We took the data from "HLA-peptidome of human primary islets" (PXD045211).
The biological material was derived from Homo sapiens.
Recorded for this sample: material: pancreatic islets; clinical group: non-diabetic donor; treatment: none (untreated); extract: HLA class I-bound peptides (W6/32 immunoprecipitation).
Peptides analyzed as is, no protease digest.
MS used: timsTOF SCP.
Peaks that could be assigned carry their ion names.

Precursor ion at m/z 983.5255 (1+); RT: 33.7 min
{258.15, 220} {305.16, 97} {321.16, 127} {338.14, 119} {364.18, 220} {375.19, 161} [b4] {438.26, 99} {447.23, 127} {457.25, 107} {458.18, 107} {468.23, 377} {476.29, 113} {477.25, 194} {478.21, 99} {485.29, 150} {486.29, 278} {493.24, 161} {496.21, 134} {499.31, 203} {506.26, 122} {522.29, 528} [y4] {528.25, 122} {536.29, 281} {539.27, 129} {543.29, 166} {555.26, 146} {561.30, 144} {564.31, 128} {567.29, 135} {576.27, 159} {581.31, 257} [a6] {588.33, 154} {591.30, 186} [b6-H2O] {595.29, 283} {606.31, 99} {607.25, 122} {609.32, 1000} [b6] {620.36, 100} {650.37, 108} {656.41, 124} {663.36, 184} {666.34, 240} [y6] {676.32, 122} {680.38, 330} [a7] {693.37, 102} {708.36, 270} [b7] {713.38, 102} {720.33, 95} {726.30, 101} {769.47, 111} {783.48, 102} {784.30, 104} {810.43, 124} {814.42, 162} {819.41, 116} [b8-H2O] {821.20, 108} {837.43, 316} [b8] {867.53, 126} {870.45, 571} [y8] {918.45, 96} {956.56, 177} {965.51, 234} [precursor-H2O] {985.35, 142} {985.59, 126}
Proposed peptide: IGFGSFVEK
Posterior probability: 60%
Could also be: LGFGSFVEK (prob. 40%)
I/L variants: identical fragment masses.
Precursor neutral mass: 982.518 Da